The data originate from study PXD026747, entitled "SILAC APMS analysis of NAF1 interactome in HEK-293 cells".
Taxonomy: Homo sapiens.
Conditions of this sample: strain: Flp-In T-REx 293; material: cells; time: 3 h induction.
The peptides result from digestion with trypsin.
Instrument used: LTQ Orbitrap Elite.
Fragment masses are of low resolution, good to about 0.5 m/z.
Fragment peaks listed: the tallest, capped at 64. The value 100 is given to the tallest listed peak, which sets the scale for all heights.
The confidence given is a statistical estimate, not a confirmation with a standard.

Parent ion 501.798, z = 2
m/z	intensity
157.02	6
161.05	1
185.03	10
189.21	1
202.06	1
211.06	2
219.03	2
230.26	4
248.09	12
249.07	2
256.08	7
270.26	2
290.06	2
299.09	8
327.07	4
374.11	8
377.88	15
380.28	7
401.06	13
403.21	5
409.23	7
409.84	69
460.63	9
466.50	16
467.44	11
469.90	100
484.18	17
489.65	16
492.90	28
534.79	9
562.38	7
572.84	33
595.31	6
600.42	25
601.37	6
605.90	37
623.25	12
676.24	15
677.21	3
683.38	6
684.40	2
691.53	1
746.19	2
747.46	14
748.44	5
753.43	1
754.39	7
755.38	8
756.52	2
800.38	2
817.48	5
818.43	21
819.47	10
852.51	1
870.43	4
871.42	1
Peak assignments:
ion	m/z
a2	157.02
b2	185.03
y2-H2O	230.26
y2	248.09
b3	256.08
y6++	374.11
y3	380.28
b4	403.21
y7++	409.84
y8++	466.50
p-H2O++	492.90
a6	595.31
y5	600.42
y5 isotope	601.37
b6	623.25
y6	747.46
y6 isotope	748.44
b7	755.38
b7 isotope	756.52
y7-H2O	800.38
y7	818.43
y7 isotope	819.47
b8	852.51
Proposed peptide: ALAM[Oxidation]GYK[Label:2H(4)]PK[Label:2H(4)], probability 99%
Chemical formula: C45H67[2H]8N11O12S
Cleavages seen: 7 of 8
Source protein: Trifunctional enzyme subunit beta, mitochondrial (HADHB, P55084)
Measured neutral mass: 1001.581 Da